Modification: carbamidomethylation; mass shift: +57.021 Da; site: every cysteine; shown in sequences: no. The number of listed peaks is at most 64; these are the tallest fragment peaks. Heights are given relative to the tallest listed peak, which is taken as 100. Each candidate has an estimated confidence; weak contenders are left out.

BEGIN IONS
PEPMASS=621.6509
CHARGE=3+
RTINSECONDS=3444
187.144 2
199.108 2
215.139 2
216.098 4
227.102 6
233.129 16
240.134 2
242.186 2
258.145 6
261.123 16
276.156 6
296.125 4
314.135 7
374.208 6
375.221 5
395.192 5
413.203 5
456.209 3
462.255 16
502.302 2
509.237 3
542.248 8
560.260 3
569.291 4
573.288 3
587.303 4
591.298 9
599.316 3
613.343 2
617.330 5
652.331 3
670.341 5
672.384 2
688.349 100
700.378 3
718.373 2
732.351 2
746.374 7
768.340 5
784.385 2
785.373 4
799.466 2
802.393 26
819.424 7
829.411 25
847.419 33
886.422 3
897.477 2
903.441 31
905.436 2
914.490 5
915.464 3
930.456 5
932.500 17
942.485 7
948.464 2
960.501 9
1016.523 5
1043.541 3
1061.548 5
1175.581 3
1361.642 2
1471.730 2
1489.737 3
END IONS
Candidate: PYIKDETITNPESVEK, secure, 99%
Molecular formula: C82H131N19O30 | Calculated mass: 1861.9309 Da | Precursor error: -0.0 ppm | Intensity explained: 84% | Residues whose order the peaks leave open: P1-Y2, E15-K16
Peak annotations: 187.144 (internal-TI-CO); 199.108 (internal-PE-CO); 215.139 (internal-TI); 216.098 (internal-TN); 227.102 (internal-PE); 233.129 (a2); 242.186 (internal-IK); 258.145 (y2-H2O); 261.123 (b2); 276.156 (y2); 296.125 (internal-PES-H2O); 314.135 (internal-PES); 374.208 (b3); 375.221 (y3); 413.203 (internal-PESV); 462.255 (y4); 502.302 (b4); 542.248 (internal-PESVE); 573.288 (y5-H2O); 591.298 (y5); 599.316 (b5-H2O); 617.330 (b5); 670.341 (y6-H2O); 688.349 (y6); 718.373 (a6); 746.374 (b6); 784.385 (y7-H2O); 785.373 (y7-NH3); 802.393 (y7); 819.424 (a7); 829.411 (b7-H2O); 847.419 (b7); 886.422 (y8-NH3); 903.441 (y8); 942.485 (b8-H2O); 960.501 (b8); 1016.523 (y9); 1043.541 (b9-H2O); 1061.548 (b9); 1175.581 (b10); 1361.642 (y12); 1471.730 (y13-H2O); 1489.737 (y13)

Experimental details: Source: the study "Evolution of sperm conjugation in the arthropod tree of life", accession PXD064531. Conditions of this sample: organism: Cuerna striata; material: spermatostyles (pooled from several males); extract: SDS-PAGE gel slice, in-gel tryptic digest; fraction: gel slice 2. The proteins underwent trypsin digestion. Instrument of acquisition: Orbitrap Fusion Lumos.